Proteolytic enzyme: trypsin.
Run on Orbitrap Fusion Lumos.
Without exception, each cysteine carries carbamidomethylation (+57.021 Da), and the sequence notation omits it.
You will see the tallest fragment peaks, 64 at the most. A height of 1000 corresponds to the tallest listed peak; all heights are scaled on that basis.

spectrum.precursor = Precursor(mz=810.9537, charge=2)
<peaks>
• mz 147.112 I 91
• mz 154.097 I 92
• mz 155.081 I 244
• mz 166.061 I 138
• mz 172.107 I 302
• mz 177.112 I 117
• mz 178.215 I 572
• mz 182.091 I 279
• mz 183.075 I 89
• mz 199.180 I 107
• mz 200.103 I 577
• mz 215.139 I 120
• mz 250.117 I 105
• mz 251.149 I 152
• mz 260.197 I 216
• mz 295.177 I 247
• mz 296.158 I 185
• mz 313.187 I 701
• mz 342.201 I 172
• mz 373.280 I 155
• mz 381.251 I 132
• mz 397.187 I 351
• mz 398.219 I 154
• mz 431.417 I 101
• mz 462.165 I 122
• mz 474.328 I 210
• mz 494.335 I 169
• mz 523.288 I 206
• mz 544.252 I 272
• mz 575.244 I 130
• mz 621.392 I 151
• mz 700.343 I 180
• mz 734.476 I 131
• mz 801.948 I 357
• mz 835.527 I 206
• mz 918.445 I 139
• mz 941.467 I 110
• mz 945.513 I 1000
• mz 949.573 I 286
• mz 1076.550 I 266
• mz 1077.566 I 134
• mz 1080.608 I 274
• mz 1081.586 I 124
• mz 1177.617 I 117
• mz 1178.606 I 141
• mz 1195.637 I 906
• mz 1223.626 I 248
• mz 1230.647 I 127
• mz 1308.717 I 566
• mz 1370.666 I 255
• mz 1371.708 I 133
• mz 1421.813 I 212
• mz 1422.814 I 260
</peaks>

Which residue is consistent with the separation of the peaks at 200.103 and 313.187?
Measured gap 113.084 versus residue mass 113.084: a match to leucine or isoleucine (L/I).

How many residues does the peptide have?
It has 14 residues.

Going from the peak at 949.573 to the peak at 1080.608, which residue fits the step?
The spacing of 131.035 matches methionine (M), whose residue mass is 131.040.

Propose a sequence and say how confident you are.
{"QALIDMNTLFTLLK": "99%"}

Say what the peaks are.
y10 (1195.637); b3 (313.187); b2 (200.103); y11 (1308.717); prec-H2O 2+ (801.948); a2 (172.107); y8 (949.573); b2-H2O (182.091); y9 (1080.608); y12 M+1 (1422.814); b3-H2O (295.177); y2 (260.197); y12 (1421.813); y4 (474.328); b5-H2O (523.288); y7 (835.527); b3-NH3 (296.158); int. LID (342.201); y3 (373.280); y5 (621.392); y10-NH3 (1178.606); y6 (734.476); int. DMNT (462.165); int. TL (215.139); y10-H2O (1177.617); y1 (147.112); b2-NH3 (183.075)

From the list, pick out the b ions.
b2 and b3.

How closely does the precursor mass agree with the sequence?
Taking 810.9551 as the calculated m/z, the error equals -1.7 ppm.

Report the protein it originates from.
Iron-sulfur clusters transporter ABCB7, mitochondrial (ABCB7, O75027), residues 436 to 449.